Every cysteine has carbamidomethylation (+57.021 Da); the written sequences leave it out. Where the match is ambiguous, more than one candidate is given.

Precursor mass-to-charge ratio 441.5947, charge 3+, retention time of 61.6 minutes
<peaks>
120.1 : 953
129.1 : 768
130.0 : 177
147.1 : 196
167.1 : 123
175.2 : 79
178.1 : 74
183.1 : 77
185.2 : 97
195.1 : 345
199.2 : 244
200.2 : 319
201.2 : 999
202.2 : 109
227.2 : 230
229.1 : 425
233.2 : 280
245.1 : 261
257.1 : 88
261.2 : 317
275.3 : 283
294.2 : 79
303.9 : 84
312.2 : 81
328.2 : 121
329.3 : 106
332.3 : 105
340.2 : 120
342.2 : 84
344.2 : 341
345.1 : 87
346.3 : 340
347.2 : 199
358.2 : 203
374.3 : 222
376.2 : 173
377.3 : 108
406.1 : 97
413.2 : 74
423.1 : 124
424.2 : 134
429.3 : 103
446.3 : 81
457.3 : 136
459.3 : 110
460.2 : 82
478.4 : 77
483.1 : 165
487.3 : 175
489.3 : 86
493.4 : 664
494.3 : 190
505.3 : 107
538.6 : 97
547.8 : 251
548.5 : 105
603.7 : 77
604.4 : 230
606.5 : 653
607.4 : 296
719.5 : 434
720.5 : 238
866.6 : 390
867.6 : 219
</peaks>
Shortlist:
  VEDLFLLFAKK - 0.99
Modifications: none
Molecular formula: C65H103N13O16
Calculated mass: 1321.7646 Da
Mass error: -1.7 ppm
Share of listed intensity explained: 59%
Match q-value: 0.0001
Protein: Spectrin alpha chain (A0A913XIN2)
Location: 2035-2045
Protein's organism: Exaiptasia diaphana
Residues whose order the peaks leave open: V1-E2
What each peak is: 147.1 y1 | 275.3 y2 | 346.3 y3 | 493.4 y4 | 606.5 y5 | 303.9 y5++ | 719.5 y6 | 866.6 y7 | 547.8 y9++ | 229.1 b2 | 344.2 b3 | 457.3 b4 | 604.4 b5 | 489.3 b8++ | 129.1 y1-H2O | 328.2 y3-H2O | 201.2 a2 | 429.3 a4 | 120.1 imm F | 494.3 y4 13C | 607.4 y5 13C | 720.5 y6 13C | 867.6 y7 13C

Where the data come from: Source organism: Exaiptasia diaphana. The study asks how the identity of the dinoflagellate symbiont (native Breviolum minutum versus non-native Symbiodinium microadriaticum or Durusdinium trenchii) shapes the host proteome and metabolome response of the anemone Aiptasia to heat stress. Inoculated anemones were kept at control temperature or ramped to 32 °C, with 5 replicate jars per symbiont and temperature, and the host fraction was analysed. Sample conditions: material: host tissue fraction (symbionts removed). Peptides were produced with trypsin as the protease. The mass spectrometer used was Orbitrap Fusion Lumos, with HCD as the fragmentation method. Expect fragment mass errors of up to 0.5 m/z.